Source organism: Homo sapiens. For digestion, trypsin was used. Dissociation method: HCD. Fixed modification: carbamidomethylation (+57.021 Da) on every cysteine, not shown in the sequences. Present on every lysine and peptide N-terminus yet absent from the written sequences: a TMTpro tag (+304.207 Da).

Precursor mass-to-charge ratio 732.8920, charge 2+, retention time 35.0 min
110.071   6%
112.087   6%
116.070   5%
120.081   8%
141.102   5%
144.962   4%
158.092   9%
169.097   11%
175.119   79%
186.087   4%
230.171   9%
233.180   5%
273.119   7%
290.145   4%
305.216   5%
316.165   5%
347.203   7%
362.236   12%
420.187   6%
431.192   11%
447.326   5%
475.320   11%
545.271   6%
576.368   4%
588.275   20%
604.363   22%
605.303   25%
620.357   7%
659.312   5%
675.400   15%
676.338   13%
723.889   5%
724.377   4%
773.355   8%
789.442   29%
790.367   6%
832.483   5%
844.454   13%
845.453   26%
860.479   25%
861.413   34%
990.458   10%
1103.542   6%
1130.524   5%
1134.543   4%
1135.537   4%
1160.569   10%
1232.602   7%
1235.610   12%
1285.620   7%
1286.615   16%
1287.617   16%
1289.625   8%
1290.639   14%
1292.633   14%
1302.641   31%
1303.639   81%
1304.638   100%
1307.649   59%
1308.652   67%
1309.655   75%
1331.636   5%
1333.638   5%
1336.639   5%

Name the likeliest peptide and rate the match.
- GLEANAPAFDR: 99%

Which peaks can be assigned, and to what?
112.09 is R-NH3 immonium, 120.08 is F immonium, 158.09 is y1-NH3, 175.12 is y1, 273.12 is y2-NH3, 290.15 is y2, 305.22 is tag ion, 316.17 is internal PAF, 362.24 is b1, 420.19 is y3-NH3, 431.19 is internal PAFD, 447.33 is a2, 475.32 is b2, 576.37 is a3, 588.28 is y5-NH3, 604.36 is b3, 605.30 is y5, 659.31 is y6-NH3, 675.40 is b4, 676.34 is y6, 723.89 is parent-H2O²⁺, 724.38 is parent-NH3²⁺, 773.36 is y7-NH3, 789.44 is b5, 832.48 is a6, 860.48 is b6, 861.41 is y8, 990.46 is y9, 1103.54 is y10

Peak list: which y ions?
y1, y2, y5, y6, y8, y9 and y10.

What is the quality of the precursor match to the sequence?
Theoretical m/z 732.8919; mass error +0.1 ppm.

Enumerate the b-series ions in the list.
b1, b2, b3, b4, b5 and b6.

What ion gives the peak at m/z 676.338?
The ion y6 gives the peak at m/z 676.338; it corresponds to the last 6 residues (APAFDR), charge 1+.